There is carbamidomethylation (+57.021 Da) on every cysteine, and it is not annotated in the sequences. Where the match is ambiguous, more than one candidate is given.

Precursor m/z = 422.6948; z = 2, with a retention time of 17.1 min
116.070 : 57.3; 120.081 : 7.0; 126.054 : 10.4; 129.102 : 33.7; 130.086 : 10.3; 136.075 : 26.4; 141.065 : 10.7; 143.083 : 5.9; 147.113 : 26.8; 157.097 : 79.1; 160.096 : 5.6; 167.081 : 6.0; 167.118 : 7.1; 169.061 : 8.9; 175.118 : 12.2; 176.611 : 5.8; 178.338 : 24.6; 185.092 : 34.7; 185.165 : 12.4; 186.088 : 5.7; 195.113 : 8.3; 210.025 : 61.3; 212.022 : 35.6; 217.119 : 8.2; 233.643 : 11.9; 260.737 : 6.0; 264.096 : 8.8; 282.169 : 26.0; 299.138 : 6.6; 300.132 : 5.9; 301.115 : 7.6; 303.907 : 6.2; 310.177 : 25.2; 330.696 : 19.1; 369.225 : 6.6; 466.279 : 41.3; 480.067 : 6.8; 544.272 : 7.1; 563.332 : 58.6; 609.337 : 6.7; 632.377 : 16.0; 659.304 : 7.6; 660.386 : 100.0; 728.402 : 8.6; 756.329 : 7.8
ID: ANDAYYK (very likely, 90%)
Modified residues: none | Calculated monoisotopic mass: 843.3763 Da | Precursor mass error: -1.5 ppm | Matched intensity: 19% | Cleavages seen: 4 of 6 | Measured neutral mass: 843.375 Da | Residues whose order the peaks leave open: A1-N2, A4-Y5
Fragment annotation:
129.10 y1-H2O
147.11 y1
136.08 immonium Y
310.18 y2
130.09 y1-NH3
169.06 b2-NH3
756.33 y6-NH3
301.12 b3
659.30 y5
544.27 y4
186.09 b2

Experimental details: Taxon: Arabidopsis thaliana. The sample: treatment: anti-FLAG immunoprecipitation. Protease for the digest: trypsin. Instrument: Orbitrap Fusion Lumos, HCD.